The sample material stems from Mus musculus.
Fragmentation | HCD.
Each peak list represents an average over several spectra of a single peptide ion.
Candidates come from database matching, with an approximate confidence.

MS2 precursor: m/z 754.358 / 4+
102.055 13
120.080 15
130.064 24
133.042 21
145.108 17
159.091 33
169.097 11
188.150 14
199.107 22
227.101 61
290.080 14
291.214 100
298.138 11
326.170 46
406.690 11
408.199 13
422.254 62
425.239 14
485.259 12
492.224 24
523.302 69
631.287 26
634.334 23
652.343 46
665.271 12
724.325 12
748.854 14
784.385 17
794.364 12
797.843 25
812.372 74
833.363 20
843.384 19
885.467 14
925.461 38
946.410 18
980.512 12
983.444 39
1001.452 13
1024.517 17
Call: [iTRAQ4plex]-RDS[Phospho]FIGTPYWM[Oxidation]APEVVLC[Carbamidomethyl]ETMK[iTRAQ4plex]
Certainty: favoured, 70%
Not ruled out: [iTRAQ4plex]-RDSFIGT[Phospho]PYWM[Oxidation]APEVVLC[Carbamidomethyl]ETMK[iTRAQ4plex] (outside chance, 25%)
These differ only in where the modification sits.
Peak annotations (first sequence):
| m/z | ion |
|---|---|
| 102.055 | immonium E |
| 120.080 | immonium F |
| 133.042 | immonium C(cam) |
| 145.108 | whole tag |
| 159.091 | immonium W |
| 169.097 | int AP |
| 199.107 | int TP |
| 227.101 | int PE |
| 290.080 | int C[Carbamidomethyl]E |
| 291.214 | y1 |
| 298.138 | int APE |
| 326.170 | int PEV |
| 406.690 | y5 2+ |
| 422.254 | y2 |
| 425.239 | int PEVV |
| 485.259 | b3-H3PO4 |
| 492.224 | b7-H2O 2+ |
| 523.302 | y3 |
| 631.287 | b9 2+ |
| 634.334 | y4-H2O |
| 652.343 | y4 |
| 665.271 | int PYWM[Oxidation]A |
| 724.325 | b10 2+ |
| 748.854 | b11-H3PO4 2+ |
| 784.385 | y12 2+ |
| 794.364 | y5-H2O |
| 797.843 | b11 2+ |
| 812.372 | y5 |
| 833.363 | b12 2+ |
| 843.384 | b5 |
| 925.461 | y6 |
| 946.410 | b14 2+ |
| 983.444 | b7-H2O |
| 1001.452 | b7 |
| 1024.517 | y7 |